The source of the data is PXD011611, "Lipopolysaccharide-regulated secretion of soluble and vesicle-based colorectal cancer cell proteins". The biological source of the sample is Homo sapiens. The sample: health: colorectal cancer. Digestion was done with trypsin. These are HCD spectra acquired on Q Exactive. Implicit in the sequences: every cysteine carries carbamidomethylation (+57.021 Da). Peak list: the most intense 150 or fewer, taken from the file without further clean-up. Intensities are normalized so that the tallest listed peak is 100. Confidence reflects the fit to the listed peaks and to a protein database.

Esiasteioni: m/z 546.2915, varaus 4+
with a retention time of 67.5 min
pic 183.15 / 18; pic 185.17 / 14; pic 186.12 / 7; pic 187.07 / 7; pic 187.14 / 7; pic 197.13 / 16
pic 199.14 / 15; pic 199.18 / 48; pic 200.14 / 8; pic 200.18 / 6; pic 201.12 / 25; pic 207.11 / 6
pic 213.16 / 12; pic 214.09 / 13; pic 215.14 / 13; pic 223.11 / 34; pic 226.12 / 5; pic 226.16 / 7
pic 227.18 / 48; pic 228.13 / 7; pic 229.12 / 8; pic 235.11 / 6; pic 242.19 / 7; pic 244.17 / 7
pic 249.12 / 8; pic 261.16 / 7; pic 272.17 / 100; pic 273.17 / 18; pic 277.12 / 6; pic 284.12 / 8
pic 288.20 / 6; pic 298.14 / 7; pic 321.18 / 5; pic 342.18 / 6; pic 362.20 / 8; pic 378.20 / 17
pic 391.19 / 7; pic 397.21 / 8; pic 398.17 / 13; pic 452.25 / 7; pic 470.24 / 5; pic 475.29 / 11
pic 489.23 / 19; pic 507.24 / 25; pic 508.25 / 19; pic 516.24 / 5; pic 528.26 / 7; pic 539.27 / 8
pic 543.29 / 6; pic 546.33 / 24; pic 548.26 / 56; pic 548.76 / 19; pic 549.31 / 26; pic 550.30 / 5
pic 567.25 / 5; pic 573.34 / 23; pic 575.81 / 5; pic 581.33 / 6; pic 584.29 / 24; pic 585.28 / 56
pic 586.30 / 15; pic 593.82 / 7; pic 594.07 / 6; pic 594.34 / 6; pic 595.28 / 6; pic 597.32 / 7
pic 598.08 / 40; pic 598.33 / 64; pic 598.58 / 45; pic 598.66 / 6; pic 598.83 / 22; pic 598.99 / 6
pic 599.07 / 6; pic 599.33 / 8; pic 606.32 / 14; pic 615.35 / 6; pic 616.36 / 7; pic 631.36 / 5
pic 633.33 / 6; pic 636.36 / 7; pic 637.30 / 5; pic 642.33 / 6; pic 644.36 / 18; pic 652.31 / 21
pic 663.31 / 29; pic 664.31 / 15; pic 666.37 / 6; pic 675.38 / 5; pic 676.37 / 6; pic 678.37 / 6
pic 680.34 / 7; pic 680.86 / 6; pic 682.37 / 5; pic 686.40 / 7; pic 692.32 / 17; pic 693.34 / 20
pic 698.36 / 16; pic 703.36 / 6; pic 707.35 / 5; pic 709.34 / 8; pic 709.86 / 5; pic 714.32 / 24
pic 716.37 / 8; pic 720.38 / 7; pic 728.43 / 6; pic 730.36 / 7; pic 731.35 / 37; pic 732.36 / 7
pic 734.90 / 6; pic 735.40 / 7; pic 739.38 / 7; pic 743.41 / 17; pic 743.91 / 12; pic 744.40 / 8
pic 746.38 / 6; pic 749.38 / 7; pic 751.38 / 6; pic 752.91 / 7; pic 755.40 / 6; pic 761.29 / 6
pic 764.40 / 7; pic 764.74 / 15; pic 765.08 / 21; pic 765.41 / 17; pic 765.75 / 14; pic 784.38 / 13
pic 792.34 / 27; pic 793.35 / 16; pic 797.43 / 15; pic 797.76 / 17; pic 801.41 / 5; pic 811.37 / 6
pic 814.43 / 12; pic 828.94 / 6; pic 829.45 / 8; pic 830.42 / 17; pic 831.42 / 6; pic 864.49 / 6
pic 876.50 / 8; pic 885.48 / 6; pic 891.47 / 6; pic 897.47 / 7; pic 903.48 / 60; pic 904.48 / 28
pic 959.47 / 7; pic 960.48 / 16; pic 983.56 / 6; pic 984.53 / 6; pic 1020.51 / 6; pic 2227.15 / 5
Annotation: 321.18 = y(3), 378.20 = y(4), 507.24 = y(5), 606.32 = y(6), 693.34 = y(7), 903.48 = y(9), 686.40 = y(13)++, 743.41 = y(14)++, 811.37 = b(7), 489.23 = y(5)-H2O, 885.48 = y(9)-H2O, 734.90 = y(14)-NH3++, 829.45 = b(15)-H2O++, 223.11 = a(2), 743.91 = y(14)++ isotope, 904.48 = y(9) isotope
Leading candidate: SYSM(ox)IVNNLLKPISVEGSSK (probable, 90%)
Mods: oxidation on M4
Monoisotopic mass: 2181.1351 Da
Intensity explained: 14%
Bond coverage: 8 of 19
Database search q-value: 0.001
Protein: Calcyclin-binding protein (CACYBP, Q9HB71)
Organism: Homo sapiens
Order not fixed by the main ion series: S1-V6, N8-K11, P12-I13, S18-K20